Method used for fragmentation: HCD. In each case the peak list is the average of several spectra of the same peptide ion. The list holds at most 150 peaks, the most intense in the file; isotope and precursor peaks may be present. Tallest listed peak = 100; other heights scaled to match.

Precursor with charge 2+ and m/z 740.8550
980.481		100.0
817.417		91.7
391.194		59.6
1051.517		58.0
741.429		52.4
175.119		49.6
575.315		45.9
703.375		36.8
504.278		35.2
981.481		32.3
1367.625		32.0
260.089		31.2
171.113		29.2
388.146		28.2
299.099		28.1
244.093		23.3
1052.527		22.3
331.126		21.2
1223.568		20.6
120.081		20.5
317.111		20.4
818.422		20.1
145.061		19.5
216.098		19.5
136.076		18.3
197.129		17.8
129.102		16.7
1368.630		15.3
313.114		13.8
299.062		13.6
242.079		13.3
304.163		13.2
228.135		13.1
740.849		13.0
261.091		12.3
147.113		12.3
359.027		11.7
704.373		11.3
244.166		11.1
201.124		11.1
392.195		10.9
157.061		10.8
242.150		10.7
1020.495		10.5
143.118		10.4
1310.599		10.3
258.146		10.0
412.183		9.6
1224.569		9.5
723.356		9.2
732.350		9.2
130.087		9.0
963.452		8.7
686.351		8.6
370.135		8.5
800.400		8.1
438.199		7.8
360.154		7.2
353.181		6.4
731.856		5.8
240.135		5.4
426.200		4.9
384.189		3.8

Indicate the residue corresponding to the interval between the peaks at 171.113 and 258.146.
Gap 87.033: serine (S), residue mass 87.032.

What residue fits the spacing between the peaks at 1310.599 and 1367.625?
The two peaks differ by 57.026; this matches glycine (G), residue mass 57.021.

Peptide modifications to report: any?
Yes, namely carbamidomethylation on D4.

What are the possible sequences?
IGSD[+57.0215]AYNQALSER - almost certain

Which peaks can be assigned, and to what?
Y immonium at 136.076 | a2+ at 143.118 | GS internal at 145.061 | b2+ at 171.113 | y1+ at 175.119 | LS internal at 201.124 | D[+57.0215]A-CO internal at 216.098 | b3-H2O+ at 240.135 | SD[+57.0215]-H2O internal at 242.079 | D[+57.0215]A internal at 244.093 | b3+ at 258.146 | SD[+57.0215] internal at 260.089 | SD[+57.0215] internal iso1 at 261.091 | GSD[+57.0215]-H2O internal at 299.099 | y2+ at 304.163 | SD[+57.0215]A-H2O internal at 313.114 | GSD[+57.0215] internal at 317.111 | SD[+57.0215]A internal at 331.126 | GSD[+57.0215]A internal at 388.146 | y3+ at 391.194 | y3+ iso1 at 392.195 | b4-H2O+ at 412.183 | y4+ at 504.278 | y5+ at 575.315 | y6-NH3+ at 686.351 | y6+ at 703.375 | y6+ iso1 at 704.373 | precursor-H2O++ at 731.856 | precursor-NH3++ at 732.350 | precursor++ at 740.849 | y7+ at 817.417 | y7+ iso1 at 818.422 | y8-NH3+ at 963.452 | y8+ at 980.481 | y8+ iso1 at 981.481 | y9+ at 1051.517 | y9+ iso1 at 1052.527 | y10+ at 1223.568 | y10+ iso1 at 1224.569 | y11+ at 1310.599 | y12+ at 1367.625 | y12+ iso1 at 1368.630

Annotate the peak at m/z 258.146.
The ion observed at m/z 258.146 is b3+. It represents the first 3 residues (IGS), charge 1+.

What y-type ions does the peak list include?
y1, y2, y3, y4, y5, y6, y7, y8, y9, y10, y11 and y12.

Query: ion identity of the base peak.
m/z 980.481 is due to y8+, that is, the last 8 residues (YNQALSER), charge 1+.